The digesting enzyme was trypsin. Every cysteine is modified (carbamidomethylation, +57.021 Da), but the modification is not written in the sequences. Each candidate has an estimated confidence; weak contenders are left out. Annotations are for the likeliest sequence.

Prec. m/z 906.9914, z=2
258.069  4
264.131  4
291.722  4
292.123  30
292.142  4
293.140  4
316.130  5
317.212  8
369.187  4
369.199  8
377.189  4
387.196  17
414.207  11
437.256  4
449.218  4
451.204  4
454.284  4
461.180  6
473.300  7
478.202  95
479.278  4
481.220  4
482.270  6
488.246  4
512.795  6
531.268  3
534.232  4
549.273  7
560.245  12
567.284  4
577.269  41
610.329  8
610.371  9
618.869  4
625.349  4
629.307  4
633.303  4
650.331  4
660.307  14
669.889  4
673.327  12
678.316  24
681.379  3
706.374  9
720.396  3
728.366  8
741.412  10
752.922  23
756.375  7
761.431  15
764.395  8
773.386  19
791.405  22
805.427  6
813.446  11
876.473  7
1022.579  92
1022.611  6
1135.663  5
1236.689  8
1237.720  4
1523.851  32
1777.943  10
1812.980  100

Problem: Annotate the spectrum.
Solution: 473.300 [y5]; 610.371 [y6 +H]; 741.412 [y7 +M]; 1022.579 [y10 +PLA]; 1135.663 [y11 +L]; 1236.689 [y12 +T]; 618.869 [y12^2+]; 761.431 [y14^2+ +WV]; 478.202 [b3 +YQW]; 577.269 [b4 +V]; 678.316 [b5 +T]; 791.405 [b6 +L]; 752.922 [y14-NH3^2+]; 461.180 [b3-NH3]; 560.245 [b4-NH3]; 660.307 [b5-H2O]; 773.386 [b6-H2O]; 264.131 [a2]; 650.331 [a5]; 1812.980 [precursor]

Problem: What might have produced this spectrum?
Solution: {"YQWVTLPLAMHGVVAK": "confident"}